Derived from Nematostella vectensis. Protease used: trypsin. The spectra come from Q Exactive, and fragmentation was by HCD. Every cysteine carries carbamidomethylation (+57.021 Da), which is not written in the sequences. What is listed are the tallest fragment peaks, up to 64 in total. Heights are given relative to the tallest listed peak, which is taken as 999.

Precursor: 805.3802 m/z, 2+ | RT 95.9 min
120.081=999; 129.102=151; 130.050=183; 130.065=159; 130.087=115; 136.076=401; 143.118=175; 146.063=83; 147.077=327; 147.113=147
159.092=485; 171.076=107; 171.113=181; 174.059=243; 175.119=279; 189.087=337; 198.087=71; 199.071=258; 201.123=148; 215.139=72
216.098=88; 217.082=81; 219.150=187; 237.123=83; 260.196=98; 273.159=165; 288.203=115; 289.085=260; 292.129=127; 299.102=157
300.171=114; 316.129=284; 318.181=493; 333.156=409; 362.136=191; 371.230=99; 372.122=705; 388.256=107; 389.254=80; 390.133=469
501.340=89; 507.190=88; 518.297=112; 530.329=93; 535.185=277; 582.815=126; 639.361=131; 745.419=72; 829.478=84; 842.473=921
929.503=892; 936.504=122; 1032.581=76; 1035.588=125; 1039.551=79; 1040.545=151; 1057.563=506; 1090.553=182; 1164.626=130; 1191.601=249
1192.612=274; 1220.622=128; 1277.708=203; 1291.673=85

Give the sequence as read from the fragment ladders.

The precursor is at m/z 805.3802, its charge is 2+, and its neutral mass is 1608.746 Da.

Here is the y series, read from the C-terminus and starting from water plus a proton (19.018):
y1 175.119: +156.101 = R
y2 288.203: +113.084 = L/I
y4 530.329: +242.126 = a gap that could be E + L/I, or K + N
y6 745.419: +215.090 = a gap that could be N + T, or Q + S
y7 842.473: +97.054 = P
y8 929.503: +87.030 = S
y9 1057.563: +128.060 = Q
y10 1220.622: +163.059 = Y
Going from the last y ion to the whole peptide (MH+): 389.13 = a gap that this step does not resolve

b ions read from the N-terminal end; the starting point is a proton (1.007):
b1 174.059: +173.052 = M with the terminal +42.01
b2 289.085: +115.026 = D
b3 390.133: +101.048 = T

Combined: [+42.0106]-MDTYQSP<215.090><242.126>LR. These steps give only the mass of each gap. Any L could be I.

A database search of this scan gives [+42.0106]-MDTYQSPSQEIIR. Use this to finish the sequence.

215.090: SQ, 215.091 by calculation
242.126: EI, 242.127 by calculation
Peptide mass: 1608.745 Da (calculated).

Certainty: very high, 99%
Explained peaks: y1 = 175.119 | y2 = 288.203 | y4 = 530.329 | y6 = 745.419 | y7 = 842.473 | y8 = 929.503 | y9 = 1057.563 | y10 = 1220.622 | b1 = 174.059 | b2 = 289.085 | b3 = 390.133 | y9-18 = 1039.551 | y9-17 = 1040.545 | b3-18 = 372.122 | b4-18 = 535.185 | a1 = 146.063 | a3 = 362.136 | int(DT-28) = 189.087 | int(QS-18) = 198.087 | int(DT-18) = 199.071 | int(QS) = 216.098 | int(DT) = 217.082 | int(YQ) = 292.129 | Imm-Y = 136.076